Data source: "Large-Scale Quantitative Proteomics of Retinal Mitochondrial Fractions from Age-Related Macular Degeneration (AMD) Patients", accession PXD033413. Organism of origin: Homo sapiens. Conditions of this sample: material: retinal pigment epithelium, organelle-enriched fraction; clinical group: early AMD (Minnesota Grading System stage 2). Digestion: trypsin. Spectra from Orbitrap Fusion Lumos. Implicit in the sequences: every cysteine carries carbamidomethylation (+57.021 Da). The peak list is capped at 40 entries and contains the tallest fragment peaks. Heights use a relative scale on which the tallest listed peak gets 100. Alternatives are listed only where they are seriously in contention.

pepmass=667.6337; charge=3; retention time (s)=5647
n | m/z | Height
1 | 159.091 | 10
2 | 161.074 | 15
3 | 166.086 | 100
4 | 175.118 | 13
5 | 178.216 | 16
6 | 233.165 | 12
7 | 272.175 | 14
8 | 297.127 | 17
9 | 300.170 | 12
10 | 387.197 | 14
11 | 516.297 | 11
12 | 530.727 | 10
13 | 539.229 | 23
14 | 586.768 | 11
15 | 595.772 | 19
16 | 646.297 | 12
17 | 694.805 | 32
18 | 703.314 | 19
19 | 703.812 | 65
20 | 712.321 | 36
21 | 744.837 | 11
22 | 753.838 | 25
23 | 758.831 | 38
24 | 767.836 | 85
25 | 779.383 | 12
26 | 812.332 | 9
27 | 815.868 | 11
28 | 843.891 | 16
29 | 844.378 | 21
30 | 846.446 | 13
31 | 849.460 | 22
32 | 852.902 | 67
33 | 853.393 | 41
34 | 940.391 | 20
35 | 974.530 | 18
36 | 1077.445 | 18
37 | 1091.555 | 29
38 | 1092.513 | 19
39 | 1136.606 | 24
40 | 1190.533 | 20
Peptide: EGSTHNWQHITDQIGMF
Probability: 99%
Mods: none
Chemical formula: C87H125N25O28S
Calculated mass: 1999.8847 Da
Mass error: -2.7 ppm
Intensity explained: 54%
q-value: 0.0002
Neutral mass: 1999.879 Da
Termini: one end was not made by the enzyme
Matched peaks:
- y_1, 166.09
- y_2, 297.13
- b_7, 812.33
- b_8, 940.39
- b_9, 1077.45
- b_9^2+, 539.23
- b_10, 1190.53
- b_10^2+, 595.77
- b_11^2+, 646.30
- b_12^2+, 703.81
- b_13^2+, 767.84
- b_10-H2O^2+, 586.77
- b_12-H2O^2+, 694.81
- b_13-H2O^2+, 758.83
- b_14-NH3^2+, 815.87
- b_15-H2O^2+, 843.89
- b_15-NH3^2+, 844.38
- Imm-W, 159.09